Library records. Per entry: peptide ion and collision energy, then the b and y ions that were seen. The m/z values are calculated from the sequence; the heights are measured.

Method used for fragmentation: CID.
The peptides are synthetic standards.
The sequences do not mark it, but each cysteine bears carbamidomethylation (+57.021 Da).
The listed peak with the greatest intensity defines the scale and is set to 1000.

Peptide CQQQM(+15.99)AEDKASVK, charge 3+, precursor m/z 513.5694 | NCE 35
* 625.81	1000 [y11^2]
* 497.75	415 [y9^2]
* 561.78	340 [y10^2]
* 647.37	283 [y6]
* 289.10	245 [b2]
* 424.23	226 [y8^2]
* 324.19	170 [y6^2]
* 266.68	132 [y5^2]
* 776.41	132 [y7]
* 404.25	113 [y4]
* 417.16	113 [b3]
* 545.21	113 [b4]
* 689.84	113 [y12^2]
* 532.35	94 [y5]
* 847.45	94 [y8]
* 1007.36	76 [b8]
* 388.71	57 [y7^2]
* 603.75	57 [b10^2]
* 692.25	57 [b5]
* 333.21	38 [y3]
* 696.80	38 [b12^2]
* 763.29	38 [b6]
* 892.33	38 [b7]

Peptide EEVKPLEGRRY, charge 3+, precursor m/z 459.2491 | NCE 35
* 276.16	1000 [y4^2]
* 445.75	795 [y7^2]
* 559.33	385 [y9^2]
* 509.79	128 [y8^2]
* 597.83	77 [b10^2]
* 182.08	51 [y1]
* 340.68	51 [y5^2]
* 825.44	51 [b7]
* 259.09	26 [b2]
* 441.73	26 [b8^2]

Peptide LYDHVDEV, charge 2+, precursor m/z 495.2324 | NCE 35
* 872.38	1000 [b7]
* 436.69	640 [b7^2]
* 713.31	380 [y6]
* 743.34	380 [b6]
* 277.15	140 [b2]
* 628.31	140 [b5]
* 372.17	90 [b6^2]
* 876.37	90 [y7]
* 529.24	60 [b4]
* 247.13	50 [y2]
* 362.16	40 [y3]
* 461.22	30 [y4]
* 392.18	20 [b3]
* 598.28	20 [y5]
* 438.69	10 [y7^2]

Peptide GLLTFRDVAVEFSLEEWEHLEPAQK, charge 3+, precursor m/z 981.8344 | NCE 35
* 1251.12	1000 [b21^2]
* 443.26	230 [y4]
* 1186.60	200 [b20^2]
* 1399.20	160 [b24^2]
* 1130.06	150 [b19^2]
* 822.45	120 [y7]
* 1335.17	120 [b23^2]
* 951.49	100 [y8]
* 1072.61	100 [b10]
* 1201.66	80 [b11]
* 1137.57	70 [y9]
* 685.39	60 [y6]
* 1266.61	60 [y10]
* 973.55	50 [b9]
* 1348.73	50 [b12]
* 1395.65	50 [y11]
* 572.30	40 [y5]
* 798.39	40 [y13^2]
* 803.44	40 [b7]
* 871.92	40 [y14^2]
* 902.51	40 [b8]
* 411.73	30 [y7^2]
* 633.81	30 [y10^2]
* 754.87	30 [y12^2]
* 839.45	30 [b15^2]
* 903.97	30 [b16^2]
* 936.44	30 [y15^2]
* 346.21	20 [y3]
* 569.29	20 [y9^2]
* 601.33	20 [b11^2]
* 674.87	20 [b12^2]
* 688.41	20 [b6]
* 698.33	20 [y11^2]
* 718.38	20 [b13^2]
* 1021.50	20 [y17^2]
* 1061.53	20 [b18^2]
* 1299.65	20 [b22^2]
* 1435.76	20 [b13]
* 1548.84	20 [b14]
* 1595.77	20 [y13]
* 1677.88	20 [b15]
* 1806.93	20 [b16]
* 1128.54	10 [y19^2]
* 1206.60	10 [y20^2]
* 1280.13	10 [y21^2]
* 1330.65	10 [y22^2]
* 1508.74	10 [y12]

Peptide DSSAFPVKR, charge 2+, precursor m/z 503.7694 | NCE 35
* 446.26	1000 [y8^2]
* 646.40	470 [y5]
* 499.34	360 [y4]
* 402.28	290 [y3]
* 175.12	200 [y1]
* 717.44	190 [y6]
* 359.22	100 [y6^2]
* 323.71	80 [y5^2]
* 361.14	80 [b4]
* 804.47	70 [y7]
* 203.07	40 [b2]
* 250.17	40 [y4^2]
* 303.21	40 [y2]
* 290.10	30 [b3]
* 605.26	20 [b6]
* 832.42	20 [b8]
* 704.33	10 [b7]

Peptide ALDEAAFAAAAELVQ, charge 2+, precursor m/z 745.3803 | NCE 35
* 860.41	1000 [b9]
* 630.35	850 [y6]
* 1343.68	730 [b14]
* 772.42	610 [y8]
* 718.34	600 [b7]
* 701.38	570 [y7]
* 919.49	500 [y9]
* 931.45	500 [b10]
* 789.38	440 [b8]
* 559.31	380 [y5]
* 571.27	360 [b6]
* 1002.49	300 [b11]
* 1131.53	210 [b12]
* 1244.62	200 [b13]
* 488.27	190 [y4]
* 990.53	150 [y10]
* 500.24	80 [b5]
* 246.14	70 [y2]
* 359.23	70 [y3]
* 1061.56	50 [y11]
* 429.20	30 [b4]
* 300.16	20 [b3]
* 1190.61	10 [y12]

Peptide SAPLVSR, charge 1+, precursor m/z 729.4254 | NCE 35
* 571.36	1000 [y5]
* 369.21	827 [b4]
* 468.28	596 [b5]
* 256.13	231 [b3]
* 642.39	173 [y6]
* 555.31	154 [b6]
* 262.15	115 [y2]
* 361.22	115 [y3]
* 474.30	77 [y4]

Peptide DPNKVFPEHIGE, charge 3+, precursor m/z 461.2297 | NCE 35
* 681.32	1000 [y6]
* 341.16	680 [y6^2]
* 351.18	360 [b6^2]
* 554.29	320 [b5]
* 585.30	240 [y10^2]
* 701.36	240 [b6]
* 414.70	160 [y7^2]
* 617.81	110 [b11^2]
* 532.76	80 [b9^2]
* 584.27	60 [y5]
* 589.30	40 [b10^2]
* 828.39	40 [y7]
* 205.08	30 [y2]
* 318.17	30 [y3]
* 399.71	30 [b7^2]
* 528.28	30 [y9^2]
* 148.06	20 [y1]
* 213.09	20 [b2]
* 633.83	20 [y11^2]
* 277.65	10 [b5^2]

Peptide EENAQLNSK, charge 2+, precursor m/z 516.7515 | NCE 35
* 461.27	1000 [y4]
* 589.33	920 [y5]
* 348.19	740 [y3]
* 660.37	340 [y6]
* 234.14	300 [y2]
* 387.71	260 [y7^2]
* 774.41	240 [y7]
* 444.17	200 [b4]
* 572.23	200 [b5]
* 373.14	140 [b3]
* 259.09	100 [b2]
* 452.23	100 [y8^2]
* 685.32	100 [b6]
* 886.39	60 [b8]
* 903.45	60 [y8]
* 147.11	40 [y1]
* 231.14	40 [y4^2]
* 799.36	40 [b7]
* 330.69	20 [y6^2]

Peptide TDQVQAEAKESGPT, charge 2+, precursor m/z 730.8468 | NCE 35
* 889.43	1000 [y9]
* 818.39	830 [y8]
* 689.35	810 [y7]
* 618.31	790 [y6]
* 1244.61	590 [y12]
* 1187.55	550 [b11]
* 671.32	470 [b13^2]
* 843.38	410 [b8]
* 1100.52	370 [b10]
* 572.27	350 [b5]
* 643.30	330 [b6]
* 1017.48	300 [y10]
* 772.35	290 [b7]
* 217.12	140 [y2]
* 971.48	140 [b9]
* 274.14	120 [y3]
* 444.21	120 [b4]
* 490.21	90 [y5]
* 361.17	80 [y4]
* 622.81	60 [y12^2]
* 345.14	40 [b3]
* 409.70	40 [y8^2]
* 509.25	30 [y10^2]
* 445.22	20 [y9^2]
* 594.28	20 [b11^2]
* 680.32	10 [y13^2]

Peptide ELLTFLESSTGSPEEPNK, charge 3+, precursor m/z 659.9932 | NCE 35
* 713.35	1000 [y6]
* 857.40	667 [y8]
* 687.82	593 [y13^2]
* 357.18	519 [y6^2]
* 761.36	481 [y14^2]
* 358.21	444 [y3]
* 616.29	370 [y5]
* 631.28	370 [y12^2]
* 800.38	333 [y7]
* 811.88	333 [y15^2]
* 846.46	296 [b7]
* 566.76	259 [y11^2]
* 604.33	222 [b5]
* 717.42	222 [b6]
* 868.42	222 [y16^2]
* 356.22	148 [b3]
* 479.73	148 [y9^2]
* 487.25	148 [y4]
* 1265.63	148 [b12]
* 400.69	111 [y7^2]
* 958.45	111 [y9]
* 243.13	74 [b2]
* 429.20	74 [y8^2]
* 457.27	74 [b4]
* 523.24	74 [y10^2]
* 933.49	74 [b8]
* 1020.52	74 [b9]
* 244.13	37 [y4^2]
* 1178.59	37 [b11]